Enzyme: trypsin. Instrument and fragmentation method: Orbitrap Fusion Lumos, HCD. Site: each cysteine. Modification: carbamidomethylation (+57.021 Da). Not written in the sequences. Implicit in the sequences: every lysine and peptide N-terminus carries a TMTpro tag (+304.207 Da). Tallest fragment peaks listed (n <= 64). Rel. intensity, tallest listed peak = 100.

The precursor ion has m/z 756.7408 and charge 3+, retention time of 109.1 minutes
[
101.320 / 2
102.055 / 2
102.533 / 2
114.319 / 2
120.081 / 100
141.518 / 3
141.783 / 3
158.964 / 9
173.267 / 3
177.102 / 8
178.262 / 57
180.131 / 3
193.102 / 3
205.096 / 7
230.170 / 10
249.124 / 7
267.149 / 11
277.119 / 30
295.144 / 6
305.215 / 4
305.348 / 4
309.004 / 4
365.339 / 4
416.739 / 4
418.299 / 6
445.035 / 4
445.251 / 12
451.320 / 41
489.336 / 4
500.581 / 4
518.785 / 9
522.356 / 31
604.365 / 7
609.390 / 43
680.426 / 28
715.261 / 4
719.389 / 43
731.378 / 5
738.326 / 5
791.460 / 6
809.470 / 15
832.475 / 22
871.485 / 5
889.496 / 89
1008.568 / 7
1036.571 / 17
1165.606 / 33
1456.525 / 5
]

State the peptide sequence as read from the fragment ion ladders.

For the precursor at m/z 756.7408 in charge state 3+, the neutral mass is 2267.201 Da.

The y series goes from the C-terminus, and its starting value is water plus a proton (19.018):
y1 451.320: +432.302 = K(+304.21)
y2 522.356: +71.036 = A
y3 609.390: +87.034 = S
y4 680.426: +71.036 = A
y5 809.470: +129.044 = E
End of the y ladder to MH+: 1458.74 = residues left unassigned

b ions read from the N-terminal end; the starting point is a proton (1.007):
b1 418.299: +417.292 = L/I with the terminal +304.21
b2 489.336: +71.037 = A
b3 604.365: +115.029 = D
b4 719.389: +115.024 = D
b5 832.475: +113.086 = L/I
b6 889.496: +57.021 = G
b7 1036.571: +147.075 = F
b8 1165.606: +129.035 = E

Between the cleavages of b 1165.606 and y 809.470, by the precursor mass: 294.14 = perhaps F + F

So far the sequence reads LADDLGFE<gap 294.14>EASAK, with masses in place of the unread parts. Mass does not tell L from I, so L stands for either.

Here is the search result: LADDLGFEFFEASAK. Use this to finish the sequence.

FF weighs 294.137, for the gap of 294.14.
Peptide mass: 2267.197 Da (calculated).

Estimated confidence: confident
Ions assigned:
m/z 102.055: imm E
m/z 120.081: imm F
m/z 177.102: int. GF-28
m/z 205.096: int. GF
m/z 249.124: int. FE-28
m/z 267.149: int. FF-28
m/z 277.119: int. FE
m/z 295.144: int. FF
m/z 305.215: tag ion
m/z 418.299: b1
m/z 451.320: y1
m/z 489.336: b2
m/z 522.356: y2
m/z 604.365: b3
m/z 609.390: y3
m/z 680.426: y4
m/z 719.389: b4
m/z 791.460: y5-18
m/z 809.470: y5
m/z 832.475: b5
m/z 871.485: b6-18
m/z 889.496: b6
m/z 1008.568: a7
m/z 1036.571: b7
m/z 1165.606: b8